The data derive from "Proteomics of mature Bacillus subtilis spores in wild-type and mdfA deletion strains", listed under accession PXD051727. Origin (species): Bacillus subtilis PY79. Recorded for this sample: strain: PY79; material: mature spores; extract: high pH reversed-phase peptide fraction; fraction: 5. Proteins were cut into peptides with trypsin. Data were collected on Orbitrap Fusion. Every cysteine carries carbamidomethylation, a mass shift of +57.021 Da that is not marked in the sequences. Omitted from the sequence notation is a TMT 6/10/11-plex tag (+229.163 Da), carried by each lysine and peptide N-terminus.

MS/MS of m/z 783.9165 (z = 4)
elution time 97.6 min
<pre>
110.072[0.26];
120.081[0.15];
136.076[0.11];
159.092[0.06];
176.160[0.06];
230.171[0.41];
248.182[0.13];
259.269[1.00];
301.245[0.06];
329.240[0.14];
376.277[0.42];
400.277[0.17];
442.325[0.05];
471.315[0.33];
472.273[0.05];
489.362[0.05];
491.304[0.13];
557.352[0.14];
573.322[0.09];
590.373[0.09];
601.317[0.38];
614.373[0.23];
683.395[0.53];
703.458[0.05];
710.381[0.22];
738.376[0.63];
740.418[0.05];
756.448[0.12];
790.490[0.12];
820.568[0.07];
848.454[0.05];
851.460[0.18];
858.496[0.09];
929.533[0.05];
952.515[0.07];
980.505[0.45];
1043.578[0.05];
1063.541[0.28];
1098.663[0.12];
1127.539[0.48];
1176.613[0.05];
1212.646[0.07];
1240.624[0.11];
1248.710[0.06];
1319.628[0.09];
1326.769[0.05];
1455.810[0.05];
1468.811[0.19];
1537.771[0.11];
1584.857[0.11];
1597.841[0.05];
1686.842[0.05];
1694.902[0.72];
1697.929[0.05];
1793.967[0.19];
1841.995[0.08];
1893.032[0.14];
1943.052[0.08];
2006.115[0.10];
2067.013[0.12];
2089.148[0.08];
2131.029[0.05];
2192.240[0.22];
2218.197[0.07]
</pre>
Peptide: VIDGPFANFTGSIEEIDYDKSK (probable, 90%)
Molecular formula: C134[13C]12H225N28[15N]3O44 | Theoretical neutral mass: 3131.6635 Da | Error: -8.5 ppm | Matched intensity: 23% | Backbone bonds with an ion: 16 of 21 | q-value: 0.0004 | Protein match: Transcription termination/antitermination protein NusG (nusG, Q06795) | Residues: 132-153 | Organism: Bacillus subtilis | Neutral mass: 3131.637 Da | Residues the ladder does not order: P5-F6, G11-S12, I16-D17, Y18-D19, K20-S21
Annotated peaks:
120.08 → immonium F
136.08 → immonium Y
230.17 → cleaved tag
301.25 → a1
329.24 → b1
376.28 → y1
442.33 → b2
557.35 → b3
614.37 → b4
820.57 → y3
858.50 → b6
929.53 → b7
1043.58 → b8
1098.66 → y5
1326.77 → y7
1455.81 → y8
1584.86 → y9
1697.93 → y10
1842.00 → y12
1943.05 → y13